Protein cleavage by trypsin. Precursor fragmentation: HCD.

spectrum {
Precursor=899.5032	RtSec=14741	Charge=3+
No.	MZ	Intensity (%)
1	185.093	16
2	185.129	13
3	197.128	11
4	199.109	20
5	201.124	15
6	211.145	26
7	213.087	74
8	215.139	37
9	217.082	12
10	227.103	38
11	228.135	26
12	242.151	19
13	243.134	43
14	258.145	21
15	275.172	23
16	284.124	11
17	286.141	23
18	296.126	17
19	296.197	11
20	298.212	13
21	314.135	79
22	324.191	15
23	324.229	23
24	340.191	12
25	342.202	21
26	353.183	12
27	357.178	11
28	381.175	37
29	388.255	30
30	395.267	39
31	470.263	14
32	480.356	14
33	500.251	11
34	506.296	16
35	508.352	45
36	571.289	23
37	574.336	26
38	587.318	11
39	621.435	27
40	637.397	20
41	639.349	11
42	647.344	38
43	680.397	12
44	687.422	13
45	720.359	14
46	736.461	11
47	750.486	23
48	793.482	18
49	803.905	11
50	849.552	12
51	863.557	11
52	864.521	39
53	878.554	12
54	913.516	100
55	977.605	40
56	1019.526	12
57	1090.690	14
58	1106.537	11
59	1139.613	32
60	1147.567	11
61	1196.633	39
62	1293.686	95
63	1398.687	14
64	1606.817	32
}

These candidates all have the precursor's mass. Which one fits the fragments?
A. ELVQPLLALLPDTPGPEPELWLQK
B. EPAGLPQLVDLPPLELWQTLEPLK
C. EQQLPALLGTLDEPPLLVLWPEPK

The answer is ELVQPLLALLPDTPGPEPELWLQK, option A.

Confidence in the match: confident, 98%
Matched peaks: y2 (275.172) | y3 (388.255) | y4 (574.336) | y5 (687.422) | y7 (913.516) | y9 (1139.613) | y10 (1196.633) | y11 (1293.686) | y11²⁺ (647.344) | y14 (1606.817) | y14²⁺ (803.905) | b2 (243.134) | b3 (342.202) | b4 (470.263) | b6 (680.397) | b7 (793.482) | b8 (864.521) | b9 (977.605) | b10 (1090.690) | y2-NH3 (258.145) | b3-H2O (324.191) | a2 (215.139) | PD-CO internal (185.093) | LA internal (185.129) | TP internal (199.109) | PL internal (211.145) | PD internal (213.087) | DT internal (217.082) | PE internal (227.103) | VQ internal (228.135) | LQ internal (242.151) | GPE internal (284.124) | PDT-H2O internal (296.126) | LLA internal (298.212) | PDT internal (314.135) | PLL internal (324.229) | TPGP internal (353.183) | PGPE internal (381.175) | PLLA internal (395.267) | PLLAL internal (508.352) | PLLALL internal (621.435) | PELWL internal (639.349)